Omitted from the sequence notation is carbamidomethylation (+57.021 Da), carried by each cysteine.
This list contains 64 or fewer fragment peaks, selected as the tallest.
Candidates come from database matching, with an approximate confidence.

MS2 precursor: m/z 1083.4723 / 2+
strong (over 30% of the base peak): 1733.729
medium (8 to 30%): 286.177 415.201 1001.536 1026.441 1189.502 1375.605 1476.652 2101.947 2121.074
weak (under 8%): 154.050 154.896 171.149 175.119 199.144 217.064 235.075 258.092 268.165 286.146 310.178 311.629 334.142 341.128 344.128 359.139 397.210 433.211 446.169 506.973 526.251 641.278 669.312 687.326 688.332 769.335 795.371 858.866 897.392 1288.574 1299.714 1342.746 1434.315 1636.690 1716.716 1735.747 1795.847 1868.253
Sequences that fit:
- VVSM(ox)PCTSVYEQQDESYK: 0.99
PTMs: oxidation on M4
Elemental formula: C91H140N22O35S2
Backbone bonds with an ion: 15 of 17
Residues the ladder does not order: Y17-K18
Peaks accounted for: 171.149 (a2+), 199.144 (b2+), 217.064 (int SM(ox)-H2O), 235.075 (int SM(ox)), 258.092 (int PC), 268.165 (b3-H2O+), 286.177 (b3+), 310.178 (y2+), 334.142 (int VSM(ox)), 341.128 (int PCT-H2O), 359.139 (int PCT), 397.210 (y3+), 415.201 (b4-H2O+), 433.211 (b4+), 446.169 (int PCTS), 526.251 (y4+), 641.278 (y5+), 769.335 (y6+), 858.866 (y14-NH3++), 897.392 (y7+), 1026.441 (y8+), 1189.502 (y9+), 1288.574 (y10+), 1375.605 (y11+), 1476.652 (y12+), 1636.690 (y13+), 1716.716 (y14-NH3+), 1733.729 (y14+)

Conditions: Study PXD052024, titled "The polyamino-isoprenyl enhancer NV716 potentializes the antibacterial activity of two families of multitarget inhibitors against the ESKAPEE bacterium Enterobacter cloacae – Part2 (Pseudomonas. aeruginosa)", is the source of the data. Species of origin: Pseudomonas aeruginosa BWHPSA046. The sample: strain: PAO1; material: total cell lysate; extract: streptavidin enrichment of desthiobiotin-clicked proteins. Digest: trypsin. The instrument was Q Exactive Plus. Charge deconvolution was applied to those fragments whose charge was readable.